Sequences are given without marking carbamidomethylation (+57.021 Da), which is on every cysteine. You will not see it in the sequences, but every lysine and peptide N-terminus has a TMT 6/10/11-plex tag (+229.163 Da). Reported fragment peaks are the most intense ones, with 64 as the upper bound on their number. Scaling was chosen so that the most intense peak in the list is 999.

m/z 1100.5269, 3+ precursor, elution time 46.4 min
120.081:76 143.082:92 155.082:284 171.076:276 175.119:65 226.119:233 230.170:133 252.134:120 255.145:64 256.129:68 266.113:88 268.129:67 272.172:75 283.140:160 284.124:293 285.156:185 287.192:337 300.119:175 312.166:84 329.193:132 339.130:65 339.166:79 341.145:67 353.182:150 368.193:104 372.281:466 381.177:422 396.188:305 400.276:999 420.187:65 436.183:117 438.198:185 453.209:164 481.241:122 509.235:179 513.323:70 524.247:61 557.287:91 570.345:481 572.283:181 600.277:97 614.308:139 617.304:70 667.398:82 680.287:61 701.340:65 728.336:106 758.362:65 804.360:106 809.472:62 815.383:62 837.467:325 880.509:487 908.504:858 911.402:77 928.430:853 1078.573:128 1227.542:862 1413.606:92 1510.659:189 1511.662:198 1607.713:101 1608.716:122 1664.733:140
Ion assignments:
175.119: y1
272.172: y2
329.193: y3
557.287: y5
614.308: y6
701.340: y7
758.362: y8
815.383: y9
928.430: y10
1227.542: y13
1413.606: y15
1510.659: y16
1607.713: y17
804.360: y17++
1664.733: y18
287.192: b1
400.276: b2
513.323: b3
570.345: b4
667.398: b5
837.467: b7
908.504: b8
1078.573: b10
255.145: y2-NH3
312.166: y3-NH3
911.402: y10-NH3
372.281: a2
809.472: a7
880.509: a8
143.082: int. P(+15.99)G-CO
155.082: int. GP
171.076: int. P(+15.99)G
226.119: int. PQ
252.134: int. GPP
266.113: int. PGE-H2O
268.129: int. P(+15.99)GP
283.140: int. GPQ
284.124: int. PGE
300.119: int. GEP(+15.99)
339.166: int. PP(+15.99)GA
381.177: int. P(+15.99)GPP(+15.99)
396.188: int. P(+15.99)GPQ
438.198: int. P(+15.99)GPP(+15.99)G
453.209: int. P(+15.99)GPQG
509.235: int. P(+15.99)GPP(+15.99)GA
600.277: int. P(+15.99)GPQGF
120.081: imm F
230.170: cleaved tag
1511.662: y16 iso1
1608.716: y17 iso1
Proposed peptides:
- GLP(+15.99)GPP(+15.99)GAP(+15.99)GPQGFQGPPGEP(+15.99)GEP(+15.99)GGSGPMGPR [0.75]
Neutral mass: 3298.559 Da

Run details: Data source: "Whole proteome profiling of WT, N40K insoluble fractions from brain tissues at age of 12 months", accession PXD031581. Derived from Mus musculus. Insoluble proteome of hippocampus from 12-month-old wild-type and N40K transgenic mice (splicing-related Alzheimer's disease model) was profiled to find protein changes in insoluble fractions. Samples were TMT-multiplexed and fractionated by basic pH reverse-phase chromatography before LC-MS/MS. Experimental condition: run type: fraction series; material: hippocampus; time: 12 months of age; extract: RIPA-insoluble fraction (8 M urea, 2% SDS); tmt mix: wild type and N40K transgenic; fraction: 36. Proteins were proteolysed with trypsin. Instrument = Q Exactive HF; fragmentation = HCD.